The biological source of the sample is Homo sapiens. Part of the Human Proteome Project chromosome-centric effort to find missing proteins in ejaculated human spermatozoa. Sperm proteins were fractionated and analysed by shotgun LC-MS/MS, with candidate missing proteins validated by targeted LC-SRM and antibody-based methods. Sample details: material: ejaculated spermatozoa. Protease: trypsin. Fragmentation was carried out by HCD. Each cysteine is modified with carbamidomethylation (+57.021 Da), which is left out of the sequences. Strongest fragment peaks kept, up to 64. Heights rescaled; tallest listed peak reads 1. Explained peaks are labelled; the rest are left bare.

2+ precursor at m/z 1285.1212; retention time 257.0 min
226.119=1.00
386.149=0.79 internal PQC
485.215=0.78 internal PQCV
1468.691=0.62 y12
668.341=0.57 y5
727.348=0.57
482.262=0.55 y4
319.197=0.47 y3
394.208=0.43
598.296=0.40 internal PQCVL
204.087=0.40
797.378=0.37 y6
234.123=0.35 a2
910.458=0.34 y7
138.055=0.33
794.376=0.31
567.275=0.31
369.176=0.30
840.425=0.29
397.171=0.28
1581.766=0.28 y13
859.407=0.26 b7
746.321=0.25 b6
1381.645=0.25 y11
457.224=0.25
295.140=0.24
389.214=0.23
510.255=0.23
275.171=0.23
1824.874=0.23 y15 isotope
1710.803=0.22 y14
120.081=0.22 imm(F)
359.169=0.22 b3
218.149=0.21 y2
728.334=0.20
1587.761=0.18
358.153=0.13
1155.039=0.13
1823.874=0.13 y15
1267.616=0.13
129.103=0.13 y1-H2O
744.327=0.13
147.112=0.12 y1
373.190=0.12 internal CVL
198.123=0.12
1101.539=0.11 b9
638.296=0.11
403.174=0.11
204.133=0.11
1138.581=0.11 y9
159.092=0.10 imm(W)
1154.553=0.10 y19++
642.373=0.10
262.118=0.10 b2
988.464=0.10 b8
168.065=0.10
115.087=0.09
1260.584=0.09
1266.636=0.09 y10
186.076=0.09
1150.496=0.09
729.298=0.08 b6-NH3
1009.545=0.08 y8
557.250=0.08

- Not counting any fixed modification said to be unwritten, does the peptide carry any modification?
  No.

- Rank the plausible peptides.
  NFPQCVLEISDQEVLEWYTAK
Match probability: 99%

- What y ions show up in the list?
  y1, y2, y3, y4, y5, y6, y7, y8, y9, y10, y11, y12, y13, y14, y15 and y19.